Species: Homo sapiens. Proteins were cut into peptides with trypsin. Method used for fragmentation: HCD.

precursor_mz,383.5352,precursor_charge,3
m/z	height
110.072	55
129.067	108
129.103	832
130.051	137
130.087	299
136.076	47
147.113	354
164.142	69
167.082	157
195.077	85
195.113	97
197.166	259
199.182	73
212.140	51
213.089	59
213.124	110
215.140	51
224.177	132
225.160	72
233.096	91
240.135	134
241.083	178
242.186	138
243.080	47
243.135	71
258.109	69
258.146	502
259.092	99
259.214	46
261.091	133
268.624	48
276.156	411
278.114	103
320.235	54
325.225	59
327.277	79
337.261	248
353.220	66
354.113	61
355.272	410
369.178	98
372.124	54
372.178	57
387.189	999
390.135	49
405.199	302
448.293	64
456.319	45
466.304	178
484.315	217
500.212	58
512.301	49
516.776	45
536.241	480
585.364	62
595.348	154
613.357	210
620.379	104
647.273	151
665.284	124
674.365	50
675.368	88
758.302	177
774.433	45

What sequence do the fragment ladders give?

The precursor appears at m/z 383.5352 with charge 3+; its neutral mass is 1147.584 Da.

Reading the y ions from the C-terminus, with water plus a proton (19.018) as the start:
y1 147.113: +128.095 = K
y2 276.156: +129.043 = E
y3 405.199: +129.043 = E
y4 536.241: +131.042 = M
y5 665.284: +129.043 = E
Gap from the last y ion to MH+: 483.31 = a gap, not read here

b series from the N-terminal end, starting value H+ (1.007):
b2 242.186: +241.179 = a gap that may be K + L/I (this step gives no order)
b3 355.272: +113.086 = L/I
b4 484.315: +129.043 = E
b5 613.357: +129.042 = E

What the steps support is (241.179 Da)LEEMEEK; they leave the rest open. Each L may be isoleucine.

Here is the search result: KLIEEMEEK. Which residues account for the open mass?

Gap 241.179 -> KL (241.179)
The whole peptide comes to 1147.579 Da, against 1147.584 measured.

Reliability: very strong
Peak assignments: y3-H2O+ (387.189), y1-H2O+ (129.103), y2-H2O+ (258.146), y4+ (536.241), y2+ (276.156), b3+ (355.272), y1+ (147.113), y3+ (405.199), y1-NH3+ (130.087), b3-H2O+ (337.261), b4+ (484.315), b5+ (613.357), b4-H2O+ (466.304), EE-H2O internal (241.083), b5-H2O+ (595.348), y5-H2O+ (647.273), b2+ (242.186), EM internal (261.091), b2-H2O+ (224.177), y5+ (665.284), EE internal (259.092), EM-CO internal (233.096), a3+ (327.277), b2-NH3+ (225.160), IE internal (243.135), a5+ (585.364), IEE internal (372.178), EEM-H2O internal (372.124), IE-CO internal (215.140), EEM internal (390.135), y4++ (268.624), EM-H2O internal (243.080), a4+ (456.319)